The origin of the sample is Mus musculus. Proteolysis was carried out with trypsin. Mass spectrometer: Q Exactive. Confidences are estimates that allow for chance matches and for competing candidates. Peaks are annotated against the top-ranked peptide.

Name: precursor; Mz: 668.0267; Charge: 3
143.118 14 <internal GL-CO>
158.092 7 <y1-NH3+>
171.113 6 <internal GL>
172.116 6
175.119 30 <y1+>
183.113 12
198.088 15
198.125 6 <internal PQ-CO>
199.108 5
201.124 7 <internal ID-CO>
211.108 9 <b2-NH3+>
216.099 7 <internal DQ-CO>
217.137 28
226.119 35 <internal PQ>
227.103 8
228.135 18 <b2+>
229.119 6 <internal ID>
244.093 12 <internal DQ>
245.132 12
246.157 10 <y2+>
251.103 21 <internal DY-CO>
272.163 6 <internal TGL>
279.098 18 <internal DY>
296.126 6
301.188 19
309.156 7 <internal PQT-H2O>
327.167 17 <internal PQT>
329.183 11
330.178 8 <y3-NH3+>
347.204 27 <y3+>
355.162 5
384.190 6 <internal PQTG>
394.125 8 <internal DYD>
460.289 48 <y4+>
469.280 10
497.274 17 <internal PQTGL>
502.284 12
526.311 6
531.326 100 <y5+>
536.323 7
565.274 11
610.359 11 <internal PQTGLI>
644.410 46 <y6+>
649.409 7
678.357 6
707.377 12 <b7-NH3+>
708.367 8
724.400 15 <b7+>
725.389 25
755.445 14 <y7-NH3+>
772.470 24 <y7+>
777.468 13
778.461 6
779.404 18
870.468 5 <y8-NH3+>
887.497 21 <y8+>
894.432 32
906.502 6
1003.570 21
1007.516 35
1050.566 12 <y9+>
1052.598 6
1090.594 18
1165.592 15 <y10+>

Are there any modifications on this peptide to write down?
No, none to report.

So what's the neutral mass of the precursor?
2001.058 Da; that is (m/z − 1.00728) times 3.

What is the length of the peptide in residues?
It has 18 residues.

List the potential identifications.
LNPQTGLIDYDQLALTAR (firm, 99%)

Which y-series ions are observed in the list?
y1, y2, y3, y4, y5, y6, y7, y8, y9 and y10.